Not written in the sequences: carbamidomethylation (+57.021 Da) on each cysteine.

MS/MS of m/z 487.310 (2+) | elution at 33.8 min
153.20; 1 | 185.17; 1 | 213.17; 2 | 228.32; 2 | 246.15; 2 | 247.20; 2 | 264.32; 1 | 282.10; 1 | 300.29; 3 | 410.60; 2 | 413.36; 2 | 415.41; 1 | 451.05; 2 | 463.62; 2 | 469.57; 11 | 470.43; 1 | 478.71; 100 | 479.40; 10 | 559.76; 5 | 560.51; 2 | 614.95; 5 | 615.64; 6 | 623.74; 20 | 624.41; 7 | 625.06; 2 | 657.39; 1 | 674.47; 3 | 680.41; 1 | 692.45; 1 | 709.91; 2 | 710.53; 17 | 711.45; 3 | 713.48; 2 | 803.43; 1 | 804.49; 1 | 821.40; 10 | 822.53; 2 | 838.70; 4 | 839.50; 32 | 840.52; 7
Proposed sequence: K[+6.0201]ESPLLFK[+6.0201]
Conf.: almost certain, 99%
Elemental formula: C34[13C]12H76N10O12 | Theoretical neutral mass: 972.6047 Da | Cleavages seen: 5 of 7 | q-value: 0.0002 | Organism: Mus musculus | Order not shown by the fragments: S3-L5
Fragment assignments: y1 at 153.20; b2-H2O at 246.15; y2 at 300.29; y3 at 413.36; parent-H2O 2+ at 478.71; b6 at 674.47; y6 at 710.53; y6 M+1 at 711.45; y7 at 839.50; y7 M+1 at 840.52

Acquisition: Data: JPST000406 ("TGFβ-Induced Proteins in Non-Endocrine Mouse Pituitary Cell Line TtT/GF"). Derived from Mus musculus. Recorded for this sample: strain: TtT/GF; material: cultured cells; silac mix: vehicle (light) and SB431542 TGFβ receptor I inhibitor (heavy); fraction: fraction 22. Digested with trypsin. Note that the instrument was LTQ Orbitrap. Low-resolution MS/MS; allow 0.5 m/z on fragment masses.